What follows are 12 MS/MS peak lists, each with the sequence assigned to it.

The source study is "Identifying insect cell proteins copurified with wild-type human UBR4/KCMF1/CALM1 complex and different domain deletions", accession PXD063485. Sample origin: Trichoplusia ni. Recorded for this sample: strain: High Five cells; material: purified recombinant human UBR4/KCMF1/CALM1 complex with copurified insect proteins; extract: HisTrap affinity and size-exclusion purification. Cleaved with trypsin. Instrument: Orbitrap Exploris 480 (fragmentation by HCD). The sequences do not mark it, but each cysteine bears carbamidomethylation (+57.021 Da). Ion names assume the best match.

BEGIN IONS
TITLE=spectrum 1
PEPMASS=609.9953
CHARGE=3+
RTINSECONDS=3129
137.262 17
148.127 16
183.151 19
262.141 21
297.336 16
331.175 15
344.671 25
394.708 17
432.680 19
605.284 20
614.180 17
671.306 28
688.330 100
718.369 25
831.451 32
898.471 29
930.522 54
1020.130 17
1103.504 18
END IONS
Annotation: {"262.141": "y2", "344.671": "b6 2+", "605.284": "y5", "671.306": "b6-NH3", "688.330": "b6", "718.369": "y6", "831.451": "y7", "898.471": "b8", "930.522": "y8"}
Top candidate: KTNTENPLVLIDEVDK
Confidence in the match: 0.90
Modified residues: none
Source protein: Lon protease homolog, mitochondrial (LOC113493795, A0A7E5VH18)
Species: Trichoplusia ni

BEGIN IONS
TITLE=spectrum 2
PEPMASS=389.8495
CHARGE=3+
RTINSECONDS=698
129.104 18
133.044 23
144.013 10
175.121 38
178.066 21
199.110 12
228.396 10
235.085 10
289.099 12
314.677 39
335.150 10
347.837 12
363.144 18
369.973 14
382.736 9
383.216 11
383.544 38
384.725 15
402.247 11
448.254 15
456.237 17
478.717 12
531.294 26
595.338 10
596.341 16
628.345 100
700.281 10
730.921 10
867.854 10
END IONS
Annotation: {"133.044": "a1", "175.121": "y1", "289.099": "b2", "314.677": "y5 2+", "402.247": "y3", "531.294": "y4", "628.345": "y5"}
Top candidate: CQNHPEQVR
Confidence in the match: 0.99
Modified residues: only the fixed ones
Source protein: NFX1-type zinc finger-containing protein 1-like (LOC113498514, A0A7E5W1E6)
Species: Trichoplusia ni

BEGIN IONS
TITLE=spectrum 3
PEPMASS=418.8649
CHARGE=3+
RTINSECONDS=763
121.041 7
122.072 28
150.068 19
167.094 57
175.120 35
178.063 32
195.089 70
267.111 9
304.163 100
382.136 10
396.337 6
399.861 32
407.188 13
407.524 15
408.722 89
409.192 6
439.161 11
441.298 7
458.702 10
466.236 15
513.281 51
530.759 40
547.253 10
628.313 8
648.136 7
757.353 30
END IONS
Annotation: {"167.094": "a2", "175.120": "y1", "195.089": "b2", "267.111": "internal HE", "304.163": "y2", "382.136": "internal HED", "399.861": "y9 3+", "408.722": "y6 2+", "439.161": "b4", "466.236": "y7 2+", "513.281": "internal DLRQ", "530.759": "y8 2+", "547.253": "y4"}
Top candidate: GHEDLRQDER
Confidence in the match: 0.99
Modified residues: none

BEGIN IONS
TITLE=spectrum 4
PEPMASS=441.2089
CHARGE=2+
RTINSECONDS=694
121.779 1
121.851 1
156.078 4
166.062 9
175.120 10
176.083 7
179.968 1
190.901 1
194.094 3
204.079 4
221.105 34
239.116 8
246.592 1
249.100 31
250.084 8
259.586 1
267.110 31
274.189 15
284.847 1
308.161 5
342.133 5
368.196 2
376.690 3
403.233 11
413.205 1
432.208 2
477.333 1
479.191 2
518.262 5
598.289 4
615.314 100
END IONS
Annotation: {"175.120": "y1", "239.116": "a2", "249.100": "b2-H2O", "267.110": "b2", "274.189": "y2", "308.161": "y5 2+", "342.133": "internal PDE", "376.690": "y6 2+", "403.233": "y3", "432.208": "precursor-H2O 2+", "479.191": "b4", "518.262": "y4", "598.289": "y5-NH3", "615.314": "y5"}
Top candidate: EHPDEVR
Confidence in the match: 0.99
Modified residues: none
Source protein: Protein ERGIC-53 (LOC113500159, A0A7E5W8Y5)
Species: Trichoplusia ni

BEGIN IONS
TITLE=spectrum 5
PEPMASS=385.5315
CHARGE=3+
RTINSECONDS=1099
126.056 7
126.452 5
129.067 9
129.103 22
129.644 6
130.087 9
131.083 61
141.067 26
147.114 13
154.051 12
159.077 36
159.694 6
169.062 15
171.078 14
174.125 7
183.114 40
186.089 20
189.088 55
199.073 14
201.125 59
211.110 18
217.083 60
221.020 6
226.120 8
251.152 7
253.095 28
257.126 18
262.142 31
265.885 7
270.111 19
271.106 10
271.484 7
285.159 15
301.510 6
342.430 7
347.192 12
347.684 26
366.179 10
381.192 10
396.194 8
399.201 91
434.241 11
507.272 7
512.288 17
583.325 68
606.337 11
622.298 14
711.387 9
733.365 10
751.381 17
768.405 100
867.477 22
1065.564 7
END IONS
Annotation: {"129.103": "y1-H2O", "130.087": "y1-NH3", "131.083": "a2", "141.067": "b2-H2O", "147.114": "y1", "159.077": "b2", "186.089": "internal GQ", "189.088": "internal SE-CO", "199.073": "internal SE-H2O", "217.083": "internal SE", "251.152": "internal IH", "253.095": "internal HD", "257.126": "internal GQA", "262.142": "y2", "270.111": "b3-H2O", "285.159": "internal VGQ", "347.192": "y6-H2O 2+", "347.684": "y6-NH3 2+", "366.179": "internal IHD", "381.192": "y3-H2O", "399.201": "y3", "434.241": "y8 2+", "512.288": "y4", "583.325": "y5", "711.387": "y6", "751.381": "y7-NH3", "768.405": "y7", "867.477": "y8"}
Top candidate: ASEVGQAIHDK
Confidence in the match: 0.99
Modified residues: none
Source protein: Ankyrin-1-like isoform X1 (LOC113497879, A0A7E5VYS0)
Species: Trichoplusia ni

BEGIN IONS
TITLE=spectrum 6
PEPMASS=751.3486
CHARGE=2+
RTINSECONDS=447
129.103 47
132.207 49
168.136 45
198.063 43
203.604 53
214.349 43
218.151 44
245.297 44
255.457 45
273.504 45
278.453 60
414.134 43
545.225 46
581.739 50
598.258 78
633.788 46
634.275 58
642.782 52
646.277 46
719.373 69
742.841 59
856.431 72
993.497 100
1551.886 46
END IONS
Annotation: {"129.103": "y1-H2O", "218.151": "y2", "598.258": "b10-H2O 2+", "634.275": "b11-NH3 2+", "642.782": "b11 2+", "646.277": "b5", "719.373": "y7", "742.841": "precursor-NH3 2+", "856.431": "y8", "993.497": "y9"}
Top candidate: DQQHHHNNTTAAK
Confidence in the match: 0.90
Modified residues: none
Source protein: Ankyrin repeat domain-containing protein 17 isoform X1 (LOC113496677, A0A7E5VUF2)
Species: Trichoplusia ni

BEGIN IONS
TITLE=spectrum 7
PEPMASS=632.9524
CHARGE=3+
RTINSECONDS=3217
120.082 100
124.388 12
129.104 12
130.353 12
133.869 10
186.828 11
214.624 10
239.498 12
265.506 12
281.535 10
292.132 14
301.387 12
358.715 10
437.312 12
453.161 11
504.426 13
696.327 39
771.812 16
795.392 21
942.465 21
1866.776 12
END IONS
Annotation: {"120.082": "immonium F", "129.104": "y1-H2O", "292.132": "b2", "696.327": "y5", "795.392": "y6", "942.465": "y7"}
Top candidate: YQCVFQEFVEEQYK
Confidence in the match: 0.90
Modified residues: only the fixed ones
Source protein: Maternal protein tudor-like isoform X1 (LOC113498000, A0A7E5VZE7)
Species: Trichoplusia ni

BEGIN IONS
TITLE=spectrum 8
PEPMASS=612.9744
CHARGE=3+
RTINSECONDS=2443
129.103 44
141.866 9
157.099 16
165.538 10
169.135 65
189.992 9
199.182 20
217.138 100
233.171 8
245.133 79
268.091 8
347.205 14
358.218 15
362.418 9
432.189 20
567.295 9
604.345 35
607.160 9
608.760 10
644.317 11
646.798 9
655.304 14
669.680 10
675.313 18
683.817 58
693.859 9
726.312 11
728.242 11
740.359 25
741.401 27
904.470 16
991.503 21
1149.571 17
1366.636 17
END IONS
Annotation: {"217.138": "a2", "245.133": "b2", "347.205": "y3", "358.218": "b3", "604.345": "y6", "646.798": "y12-NH3 2+", "655.304": "y12 2+", "683.817": "y13 2+", "740.359": "y14 2+", "741.401": "y7", "904.470": "y8", "991.503": "y9", "1149.571": "y11", "1366.636": "y13"}
Top candidate: LMLIGCGTSYHSAVATR
Confidence in the match: 0.99
Modified residues: only the fixed ones
Source protein: glutamine--fructose-6-phosphate transaminase (isomerizing) (LOC113492741, A0A7E5VD55)
Species: Trichoplusia ni

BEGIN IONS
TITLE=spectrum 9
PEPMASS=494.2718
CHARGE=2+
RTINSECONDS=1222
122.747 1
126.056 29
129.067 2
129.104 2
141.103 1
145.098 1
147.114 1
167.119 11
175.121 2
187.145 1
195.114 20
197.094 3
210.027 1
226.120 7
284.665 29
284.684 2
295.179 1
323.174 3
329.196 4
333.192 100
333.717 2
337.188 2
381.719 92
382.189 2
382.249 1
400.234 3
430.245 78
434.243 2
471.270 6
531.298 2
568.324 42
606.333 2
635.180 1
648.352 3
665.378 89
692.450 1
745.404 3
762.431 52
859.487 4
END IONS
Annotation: {"129.067": "b2", "167.119": "internal PP-CO", "175.121": "y1", "195.114": "internal PP", "226.120": "b3", "284.665": "y6 2+", "295.179": "a4", "323.174": "b4", "329.196": "y3", "333.192": "y7 2+", "337.188": "internal PPAA", "381.719": "y8 2+", "400.234": "y4", "430.245": "y9 2+", "434.243": "internal PPPAA", "471.270": "y5", "531.298": "internal PPPPAA", "568.324": "y6", "648.352": "y7-NH3", "665.378": "y7", "745.404": "y8-NH3", "762.431": "y8", "859.487": "y9"}
Top candidate: GAPPPPAAPGR
Confidence in the match: 0.99
Modified residues: none
Source protein: Metastasis-associated protein MTA3 (LOC113504993, A0A7E5WRR6)
Species: Trichoplusia ni

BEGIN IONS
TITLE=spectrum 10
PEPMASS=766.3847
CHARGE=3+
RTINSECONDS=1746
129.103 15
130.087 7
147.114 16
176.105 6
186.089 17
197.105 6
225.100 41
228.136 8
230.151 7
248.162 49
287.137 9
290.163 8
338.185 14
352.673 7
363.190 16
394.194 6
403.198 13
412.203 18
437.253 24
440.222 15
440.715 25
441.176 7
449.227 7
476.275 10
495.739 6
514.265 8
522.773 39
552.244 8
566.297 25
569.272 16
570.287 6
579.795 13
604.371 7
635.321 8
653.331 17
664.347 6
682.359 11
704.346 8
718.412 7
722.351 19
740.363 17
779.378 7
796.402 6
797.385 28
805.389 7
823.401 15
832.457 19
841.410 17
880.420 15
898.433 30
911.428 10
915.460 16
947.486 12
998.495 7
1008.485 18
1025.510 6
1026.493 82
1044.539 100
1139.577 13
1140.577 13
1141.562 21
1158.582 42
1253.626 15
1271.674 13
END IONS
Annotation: {"129.103": "y1-H2O", "130.087": "y1-NH3", "147.114": "y1", "186.089": "internal GQ", "197.105": "a2", "225.100": "b2", "228.136": "internal IN", "230.151": "y2-H2O", "248.162": "y2", "287.137": "internal TGQ", "338.185": "b3", "363.190": "y3", "412.203": "b8-H2O 2+", "437.253": "b4", "440.715": "b9-H2O 2+", "441.176": "internal NPDN", "476.275": "y4", "514.265": "y9-NH3 2+", "522.773": "y9 2+", "566.297": "b5", "569.272": "internal PDNNK", "570.287": "b11 2+", "579.795": "y10 2+", "604.371": "y5", "635.321": "b6-H2O", "653.331": "b6", "682.359": "internal PDNNKI", "718.412": "y6", "722.351": "b7-H2O", "740.363": "b7", "823.401": "b8-H2O", "832.457": "y7", "841.410": "b8", "880.420": "b9-H2O", "898.433": "b9", "947.486": "y8", "998.495": "a10", "1008.485": "b10-H2O", "1025.510": "b19 2+", "1026.493": "b10", "1044.539": "y9", "1139.577": "b11", "1140.577": "y10-H2O", "1141.562": "y10-NH3", "1158.582": "y10", "1253.626": "b12", "1271.674": "y11"}
Top candidate: HSLVESSTGQINPDNNKIDTK
Confidence in the match: 0.99
Modified residues: none
Source protein: Protein 4.1 homolog isoform X1 (LOC113494423, A0A7E5VJS5)
Species: Trichoplusia ni

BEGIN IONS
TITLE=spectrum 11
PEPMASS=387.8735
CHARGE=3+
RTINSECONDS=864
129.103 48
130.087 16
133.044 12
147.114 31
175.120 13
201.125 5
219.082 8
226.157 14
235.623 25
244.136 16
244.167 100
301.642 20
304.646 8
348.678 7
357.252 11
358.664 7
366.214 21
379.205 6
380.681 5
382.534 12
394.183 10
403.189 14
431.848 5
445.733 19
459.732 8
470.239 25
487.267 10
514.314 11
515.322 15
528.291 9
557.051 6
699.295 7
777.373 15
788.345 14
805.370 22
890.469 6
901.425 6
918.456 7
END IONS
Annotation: {"129.103": "y1-H2O", "130.087": "y1-NH3", "133.044": "immonium C(cam)", "147.114": "y1", "226.157": "y2-H2O", "235.623": "b4-NH3 2+", "244.136": "b4 2+", "244.167": "y2", "357.252": "y3", "358.664": "b6-H2O 2+", "394.183": "b7-H2O 2+", "403.189": "b7 2+", "459.732": "b8 2+", "470.239": "b4-NH3", "487.267": "b4", "515.322": "y5", "777.373": "a7", "788.345": "b7-NH3", "805.370": "b7", "901.425": "b8-NH3", "918.456": "b8"}
Top candidate: KRSDCSALPK
Confidence in the match: 0.99
Modified residues: only the fixed ones
Source protein: Methyl-CpG-binding domain protein 3 isoform X1 (LOC113503588, A0A7E5WKY0)
Species: Trichoplusia ni

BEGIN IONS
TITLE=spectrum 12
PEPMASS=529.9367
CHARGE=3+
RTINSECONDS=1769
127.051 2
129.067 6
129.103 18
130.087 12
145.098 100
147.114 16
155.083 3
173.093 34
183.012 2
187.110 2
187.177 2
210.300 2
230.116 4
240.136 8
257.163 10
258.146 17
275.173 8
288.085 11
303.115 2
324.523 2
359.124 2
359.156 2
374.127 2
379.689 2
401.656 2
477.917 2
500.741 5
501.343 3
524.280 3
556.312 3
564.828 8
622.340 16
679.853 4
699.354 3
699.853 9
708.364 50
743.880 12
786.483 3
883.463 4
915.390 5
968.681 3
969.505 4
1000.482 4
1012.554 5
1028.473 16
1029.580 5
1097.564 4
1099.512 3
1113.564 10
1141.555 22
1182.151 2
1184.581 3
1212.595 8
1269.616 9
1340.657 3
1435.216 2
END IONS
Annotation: {"129.067": "internal AG", "129.103": "y1-H2O", "130.087": "y1-NH3", "145.098": "a2", "147.114": "y1", "155.083": "b2-H2O", "173.093": "b2", "230.116": "b3", "257.163": "y2-H2O", "258.146": "y2-NH3", "275.173": "y2", "288.085": "internal GDD", "359.124": "internal AGDD", "501.343": "y4", "556.312": "y9-NH3 2+", "564.828": "y9 2+", "622.340": "y10 2+", "679.853": "y11 2+", "699.354": "y12-H2O 2+", "699.853": "y12-NH3 2+", "708.364": "y12 2+", "743.880": "y13 2+", "786.483": "y6", "1012.554": "y8-NH3", "1029.580": "y8"}
Top candidate: TAGDDVNERELLQK
Confidence in the match: 0.99
Modified residues: none
Source protein: Rho guanine nucleotide exchange factor 28 (LOC113495890, A0A7E5VQY6)
Species: Trichoplusia ni